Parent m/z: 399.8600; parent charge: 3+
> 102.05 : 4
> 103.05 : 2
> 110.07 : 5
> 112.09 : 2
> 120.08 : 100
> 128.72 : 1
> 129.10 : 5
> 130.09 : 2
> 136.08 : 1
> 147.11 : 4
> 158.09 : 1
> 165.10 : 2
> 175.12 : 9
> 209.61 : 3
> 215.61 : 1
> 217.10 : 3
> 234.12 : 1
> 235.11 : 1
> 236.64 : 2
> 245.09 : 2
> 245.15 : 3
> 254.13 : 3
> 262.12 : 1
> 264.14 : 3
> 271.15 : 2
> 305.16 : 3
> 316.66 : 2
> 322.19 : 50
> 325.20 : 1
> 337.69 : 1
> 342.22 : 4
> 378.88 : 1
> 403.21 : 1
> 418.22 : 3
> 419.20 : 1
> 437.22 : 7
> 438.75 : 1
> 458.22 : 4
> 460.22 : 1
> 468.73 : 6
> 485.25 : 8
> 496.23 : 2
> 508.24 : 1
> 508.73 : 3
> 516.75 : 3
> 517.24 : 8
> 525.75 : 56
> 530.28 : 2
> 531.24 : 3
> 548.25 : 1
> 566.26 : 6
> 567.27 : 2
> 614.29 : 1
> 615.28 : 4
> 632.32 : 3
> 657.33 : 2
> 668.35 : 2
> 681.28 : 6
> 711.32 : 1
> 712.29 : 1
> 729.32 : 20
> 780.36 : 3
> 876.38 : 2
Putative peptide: FNRVDEDFR
Confidence in the match: confident, 99%
Molecular formula: C52H76N16O17 | Calculated monoisotopic mass: 1196.5574 Da | Error: +0.6 ppm | Bonds covered: 8 of 8 | Taxon: Homo sapiens | Observed mass: 1196.558 Da | Residues whose order the peaks leave open: none
Interpreted peaks: 120.08 = Imm-F, 525.75 = y8^2, 322.19 = y2, 175.12 = y1, 517.24 = y8-NH3^2, 485.25 = NRVD internal, 437.22 = y3, 566.26 = y4, 681.28 = y5, 468.73 = y7^2, 102.05 = Imm-E, 632.32 = b5, 516.75 = y8-H2O^2, 305.16 = y2-NH3, 418.22 = b3, 780.36 = y6, 209.61 = b3^2, 112.09 = Imm-R-NH3, 271.15 = NR internal, 876.38 = b7, 245.09 = b2-NH3, 316.66 = b5^2, 548.25 = y4-H2O, 419.20 = y3-H2O, 262.12 = b2, 158.09 = y1-NH3, 234.12 = a2

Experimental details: Organism: Homo sapiens. enzyme=trypsin. For these spectra the fragmentation method was HCD.